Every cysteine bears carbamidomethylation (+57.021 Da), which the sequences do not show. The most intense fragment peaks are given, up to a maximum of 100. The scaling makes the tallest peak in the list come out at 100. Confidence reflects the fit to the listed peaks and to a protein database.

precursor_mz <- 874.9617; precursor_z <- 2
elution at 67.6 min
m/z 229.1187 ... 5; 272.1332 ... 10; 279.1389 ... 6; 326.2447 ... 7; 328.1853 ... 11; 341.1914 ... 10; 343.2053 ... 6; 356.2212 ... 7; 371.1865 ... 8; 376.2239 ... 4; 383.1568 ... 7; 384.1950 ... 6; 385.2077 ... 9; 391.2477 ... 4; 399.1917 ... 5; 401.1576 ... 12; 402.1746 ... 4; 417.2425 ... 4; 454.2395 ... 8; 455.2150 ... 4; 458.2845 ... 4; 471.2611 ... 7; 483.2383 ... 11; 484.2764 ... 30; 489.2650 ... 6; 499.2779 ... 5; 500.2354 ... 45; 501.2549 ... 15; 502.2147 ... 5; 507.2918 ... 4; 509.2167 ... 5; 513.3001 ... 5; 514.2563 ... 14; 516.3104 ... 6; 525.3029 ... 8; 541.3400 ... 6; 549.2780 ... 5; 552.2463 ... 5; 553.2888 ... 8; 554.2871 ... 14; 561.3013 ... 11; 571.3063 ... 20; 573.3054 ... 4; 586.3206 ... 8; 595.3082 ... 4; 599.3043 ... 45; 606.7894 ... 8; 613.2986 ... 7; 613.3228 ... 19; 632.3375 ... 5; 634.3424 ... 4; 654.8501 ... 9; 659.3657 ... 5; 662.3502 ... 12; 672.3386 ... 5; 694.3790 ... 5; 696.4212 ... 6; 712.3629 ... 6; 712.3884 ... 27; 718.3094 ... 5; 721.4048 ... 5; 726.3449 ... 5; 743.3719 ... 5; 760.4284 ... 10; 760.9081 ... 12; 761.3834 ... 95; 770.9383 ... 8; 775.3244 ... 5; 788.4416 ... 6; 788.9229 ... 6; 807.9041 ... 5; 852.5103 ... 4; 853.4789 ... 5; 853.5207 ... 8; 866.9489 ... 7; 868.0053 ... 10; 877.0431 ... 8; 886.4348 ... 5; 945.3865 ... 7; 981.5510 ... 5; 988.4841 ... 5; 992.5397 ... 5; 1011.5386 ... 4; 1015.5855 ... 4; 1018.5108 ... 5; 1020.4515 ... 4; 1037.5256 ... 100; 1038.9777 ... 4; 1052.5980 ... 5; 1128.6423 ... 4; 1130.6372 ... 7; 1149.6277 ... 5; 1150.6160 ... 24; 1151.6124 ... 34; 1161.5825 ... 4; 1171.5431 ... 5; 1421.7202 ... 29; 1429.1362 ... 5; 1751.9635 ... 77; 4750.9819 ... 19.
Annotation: y6 (561.3013), y7 (632.3375), y8 (761.3834), y10 (1037.5256), y11 (1150.6160), y14 (1421.7202), y15++ (760.9081), b2 (229.1187), b3 (328.1853), b4 (385.2077), b5 (500.2354), b6 (599.3043), b7 (712.3884), y8-H2O (743.3719), b7-H2O (694.3790), a6 (571.3063), int. VIY (376.2239), y11 isotope (1151.6124)
Interpretation: VEVGDVIYIEANSGGVK
ID confidence: firm
Formula: C77H125N19O27 | Error: +5.5 ppm | Matched intensity: 43% | Bond coverage: 9 of 16 | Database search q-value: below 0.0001 | Source protein: RuvB-like helicase (EDS130_LOCUS11787, A0A816G2E6) | Neutral mass: 1747.909 Da | Stretches of unproven order: V1-E2, Y8-I9, N12-K17

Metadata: The sample was sourced from Adineta vaga. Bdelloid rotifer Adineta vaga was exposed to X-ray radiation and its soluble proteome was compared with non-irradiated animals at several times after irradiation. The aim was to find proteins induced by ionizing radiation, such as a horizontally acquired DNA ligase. Proteolytic enzyme: trypsin. Instrument | timsTOF Pro.